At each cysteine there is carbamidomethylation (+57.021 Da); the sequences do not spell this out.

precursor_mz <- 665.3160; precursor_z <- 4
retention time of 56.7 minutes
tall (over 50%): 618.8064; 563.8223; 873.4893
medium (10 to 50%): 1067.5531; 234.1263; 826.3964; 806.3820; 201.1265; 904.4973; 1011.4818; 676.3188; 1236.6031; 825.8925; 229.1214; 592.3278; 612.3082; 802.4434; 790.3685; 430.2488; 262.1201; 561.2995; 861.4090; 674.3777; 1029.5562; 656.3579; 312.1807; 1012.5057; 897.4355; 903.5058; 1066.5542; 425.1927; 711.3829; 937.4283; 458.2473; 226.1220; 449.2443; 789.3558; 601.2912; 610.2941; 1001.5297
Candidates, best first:
1) LSTQDFNMAADIDPQNADVYHHR	99%
Monoisotopic mass: 2657.1929 Da
Precursor error: +15.8 ppm
Species: Homo sapiens
Observed mass: 2657.235 Da
Peptide ends: one end was not made by the enzyme
Order not fixed by the main ion series: L1-S2, T3-N7, D11-I12, P14-Q15, H22-R23
What each peak is:
618.8064 y_10 2+
234.1263 internal FN-CO
826.3964 y_6
806.3820 b_7
201.1265 b_2
1011.4818 y_8
676.3188 y_11 2+
1236.6031 y_10
825.8925 y_14 2+
229.1214 internal DI
612.3082 y_4
790.3685 y_13 2+
262.1201 internal FN
861.4090 y_15 2+
312.1807 y_2
897.4355 y_7
711.3829 y_5
937.4283 b_8
226.1220 internal PQ
449.2443 y_3
789.3558 b_7-NH3
610.2941 y_10-NH3 2+

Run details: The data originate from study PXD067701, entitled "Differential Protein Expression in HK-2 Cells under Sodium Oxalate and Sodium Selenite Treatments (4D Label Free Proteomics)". Species sampled: Homo sapiens. Sample details: strain: HK-2; material: cells; treatment: sodium oxalate. Enzyme used for proteolysis: trypsin. Peptides were fragmented with HCD and the spectra were recorded on Q Exactive.